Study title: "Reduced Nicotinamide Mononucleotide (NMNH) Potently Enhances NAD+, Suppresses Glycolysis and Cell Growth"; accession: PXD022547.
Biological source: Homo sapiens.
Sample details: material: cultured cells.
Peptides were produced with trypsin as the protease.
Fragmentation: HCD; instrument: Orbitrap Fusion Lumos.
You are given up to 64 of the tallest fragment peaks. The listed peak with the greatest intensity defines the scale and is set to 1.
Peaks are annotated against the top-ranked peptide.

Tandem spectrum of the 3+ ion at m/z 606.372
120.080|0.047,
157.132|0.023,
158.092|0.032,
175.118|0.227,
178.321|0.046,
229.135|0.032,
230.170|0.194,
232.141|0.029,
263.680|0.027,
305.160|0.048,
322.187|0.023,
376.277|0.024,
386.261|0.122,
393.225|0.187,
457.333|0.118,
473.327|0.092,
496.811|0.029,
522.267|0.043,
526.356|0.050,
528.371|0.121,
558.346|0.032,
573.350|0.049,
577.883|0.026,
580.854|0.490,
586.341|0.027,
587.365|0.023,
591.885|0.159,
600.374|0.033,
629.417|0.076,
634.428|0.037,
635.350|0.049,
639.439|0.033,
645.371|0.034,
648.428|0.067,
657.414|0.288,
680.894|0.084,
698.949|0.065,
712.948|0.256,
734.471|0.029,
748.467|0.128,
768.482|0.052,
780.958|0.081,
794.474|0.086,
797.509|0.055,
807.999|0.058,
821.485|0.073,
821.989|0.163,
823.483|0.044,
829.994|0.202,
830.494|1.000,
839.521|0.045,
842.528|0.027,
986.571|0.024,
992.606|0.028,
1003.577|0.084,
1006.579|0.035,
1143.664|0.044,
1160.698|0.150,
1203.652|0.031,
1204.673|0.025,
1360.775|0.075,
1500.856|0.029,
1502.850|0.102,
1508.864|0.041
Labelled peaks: 175.118 y(1), 322.187 y(2), 393.225 y(3), 522.267 y(4), 635.350 y(5), 992.606 y(6), 496.811 y(6)++, 1160.698 y(8), 580.854 y(8)++, 645.371 y(9)++, 1360.775 y(10), 680.894 y(10)++, 573.350 y(11)+++, 457.333 b(2), 528.371 b(3), 657.414 b(4), 591.885 b(7)++, 648.428 b(8)++, 712.948 b(9)++, 748.467 b(10)++, 158.092 y(1)-NH3, 305.160 y(2)-NH3, 1143.664 y(8)-NH3, 629.417 a(4), 600.374 precursor-H2O+++, 526.356 int. PAK[TMT6plex], 558.346 int. K[TMT6plex]AE, 639.439 int. PAK[TMT6plex]I, 768.482 int. PAK[TMT6plex]IE, 839.521 int. PAK[TMT6plex]IEA, 120.080 imm(F), 230.170 intact tag
Top candidate: VK[TMT6plex]AEPAK[TMT6plex]IEAFR
Certainty: high
Modifications: a TMT 6/10/11-plex tag on K2 and a TMT 6/10/11-plex tag on K7 | Formula: C78[13C]8H143N19[15N]2O21 | Theoretical neutral mass: 1816.0976 Da | Matched intensity: 54% | Bond coverage: 10 of 11 | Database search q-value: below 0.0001 | Protein's organism: Homo sapiens | Stretches of unproven order: P5-A6